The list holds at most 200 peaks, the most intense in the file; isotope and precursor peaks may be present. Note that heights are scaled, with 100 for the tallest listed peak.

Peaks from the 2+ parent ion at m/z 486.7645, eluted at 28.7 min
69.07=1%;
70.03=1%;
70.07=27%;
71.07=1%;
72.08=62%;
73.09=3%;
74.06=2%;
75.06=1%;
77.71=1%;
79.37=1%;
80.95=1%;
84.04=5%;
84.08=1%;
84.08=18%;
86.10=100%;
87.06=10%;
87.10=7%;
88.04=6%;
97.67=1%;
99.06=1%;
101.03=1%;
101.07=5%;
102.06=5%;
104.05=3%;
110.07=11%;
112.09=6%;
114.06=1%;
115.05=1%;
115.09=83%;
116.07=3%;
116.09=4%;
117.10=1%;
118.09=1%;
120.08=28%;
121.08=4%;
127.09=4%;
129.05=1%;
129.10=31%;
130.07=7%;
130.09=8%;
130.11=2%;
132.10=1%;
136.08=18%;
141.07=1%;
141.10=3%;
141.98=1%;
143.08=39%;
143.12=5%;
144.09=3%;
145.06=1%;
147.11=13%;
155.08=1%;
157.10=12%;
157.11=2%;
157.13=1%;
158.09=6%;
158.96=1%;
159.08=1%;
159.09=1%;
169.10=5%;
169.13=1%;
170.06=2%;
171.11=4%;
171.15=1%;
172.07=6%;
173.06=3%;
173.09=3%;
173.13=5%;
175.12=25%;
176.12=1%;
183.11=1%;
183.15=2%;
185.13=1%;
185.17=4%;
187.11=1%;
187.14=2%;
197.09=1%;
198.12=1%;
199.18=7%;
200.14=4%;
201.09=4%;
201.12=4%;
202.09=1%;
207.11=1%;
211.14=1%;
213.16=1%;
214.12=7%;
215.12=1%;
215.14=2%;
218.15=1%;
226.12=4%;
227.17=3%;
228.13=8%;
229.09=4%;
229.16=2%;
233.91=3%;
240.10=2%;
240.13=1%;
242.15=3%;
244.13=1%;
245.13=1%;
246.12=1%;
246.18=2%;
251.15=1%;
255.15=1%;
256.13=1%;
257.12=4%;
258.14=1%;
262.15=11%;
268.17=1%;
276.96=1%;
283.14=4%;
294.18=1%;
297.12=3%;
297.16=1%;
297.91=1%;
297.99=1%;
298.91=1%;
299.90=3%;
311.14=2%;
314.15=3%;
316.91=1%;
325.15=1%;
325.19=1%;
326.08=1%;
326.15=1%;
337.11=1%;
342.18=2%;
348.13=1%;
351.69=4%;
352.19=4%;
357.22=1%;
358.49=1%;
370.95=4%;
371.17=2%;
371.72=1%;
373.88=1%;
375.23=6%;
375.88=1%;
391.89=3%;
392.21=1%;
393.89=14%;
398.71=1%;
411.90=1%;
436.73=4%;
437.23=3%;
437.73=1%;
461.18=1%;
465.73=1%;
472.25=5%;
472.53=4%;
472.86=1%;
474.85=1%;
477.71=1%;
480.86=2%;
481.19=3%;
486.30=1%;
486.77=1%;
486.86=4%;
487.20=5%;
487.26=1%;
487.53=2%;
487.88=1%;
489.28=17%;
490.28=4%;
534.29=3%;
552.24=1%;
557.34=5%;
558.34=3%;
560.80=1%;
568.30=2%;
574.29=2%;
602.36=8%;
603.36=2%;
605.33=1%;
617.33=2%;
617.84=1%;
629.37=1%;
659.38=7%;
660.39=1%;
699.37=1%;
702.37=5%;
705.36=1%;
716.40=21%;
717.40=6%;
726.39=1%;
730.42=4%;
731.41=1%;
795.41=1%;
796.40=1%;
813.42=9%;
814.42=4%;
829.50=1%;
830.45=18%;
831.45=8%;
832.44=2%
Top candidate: (carb)-VNGGLNLSR [0.99]
Modified residues: carbamylation on the N-terminus
Chemical formula: C39H69N15O14
Calculated mass: 971.5148 Da
Precursor error: -0.4 ppm
Matched intensity: 54%
Cleavages seen: 8 of 8
Source protein: Protein phosphatase 1G (PPM1G, O15355)
Order taken from the database: none
Explained peaks:
72.08: imm(V)
73.09: imm(V) isotope
86.10: imm(L/I)
87.06: imm(N)
87.10: imm(L/I) isotope
112.09: imm(R-NH3)
115.05: internal-GG
115.09: a1
116.09: a1 isotope
143.08: b1
143.12: internal-GL-CO
144.09: b1 isotope
157.11: y1-H2O
158.09: y1-NH3
171.11: internal-GL
172.07: internal-NG
173.13: internal-LS-CO
175.12: y1
176.12: y1 isotope
183.11: internal-LS-H2O
200.14: internal-LN-CO
201.12: internal-LS
228.13: internal-LN
229.09: internal-NGG
240.10: b2-NH3
245.13: y2-NH3
257.12: b2
262.15: y2
297.12: b3-NH3
314.15: b3
342.18: internal-NGGL
357.22: y3-H2O
371.17: b4
375.23: y3
472.25: y4-NH3
489.28: y4
490.28: y4 isotope
602.36: y5
603.36: y5 isotope
659.38: y6
660.39: y6 isotope
699.37: y7-NH3
716.40: y7
813.42: y8-NH3
814.42: y8-NH3 isotope
830.45: y8
831.45: y8 isotope

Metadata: organism=Homo sapiens. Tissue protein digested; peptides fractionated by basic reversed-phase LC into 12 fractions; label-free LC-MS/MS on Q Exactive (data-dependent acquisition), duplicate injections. Experimental condition: material: lung tissue; clinical group: lung squamous cell carcinoma tumor; method: label-free LC-MS/MS, Q Exactive, basic reversed-phase fractionation; fraction: bRPLC fraction 11. The proteins underwent trypsin digestion. The data were collected using HCD fragmentation.